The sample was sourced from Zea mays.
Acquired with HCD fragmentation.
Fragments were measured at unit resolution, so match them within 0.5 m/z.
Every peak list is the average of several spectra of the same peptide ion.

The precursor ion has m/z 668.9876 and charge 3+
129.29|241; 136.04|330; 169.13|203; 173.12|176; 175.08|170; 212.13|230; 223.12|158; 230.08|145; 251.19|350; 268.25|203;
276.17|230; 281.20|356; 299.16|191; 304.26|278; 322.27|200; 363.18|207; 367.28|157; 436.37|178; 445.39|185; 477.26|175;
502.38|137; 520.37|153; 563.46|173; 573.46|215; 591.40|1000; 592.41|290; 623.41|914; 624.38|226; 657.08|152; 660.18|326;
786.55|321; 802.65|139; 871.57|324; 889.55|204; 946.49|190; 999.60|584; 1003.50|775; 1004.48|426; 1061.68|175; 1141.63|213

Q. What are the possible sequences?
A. HLAPTAPNSLGC[+57.0215]YPYTDK (confident, 99%)

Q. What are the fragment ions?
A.
136.04  Y immonium
251.19  b(2)+
304.26  b(3)-H2O+
322.27  b(3)+
363.18  y(3)+
436.37  b(9)-H2O++
445.39  b(9)++
520.37  b(5)+
573.46  b(6)-H2O+
591.40  b(6)+
592.41  b(6)+ isotope
623.41  y(5)+
624.38  y(5)+ isotope
786.55  y(6)+
889.55  b(9)+
946.49  y(7)+
1003.50  y(8)+
1004.48  y(8)+ isotope

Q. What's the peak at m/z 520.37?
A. Peak at m/z 520.37, assigned b(5)+: the first 5 residues (HLAPT), charge 1+.

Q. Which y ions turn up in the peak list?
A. y3, y5, y6, y7 and y8.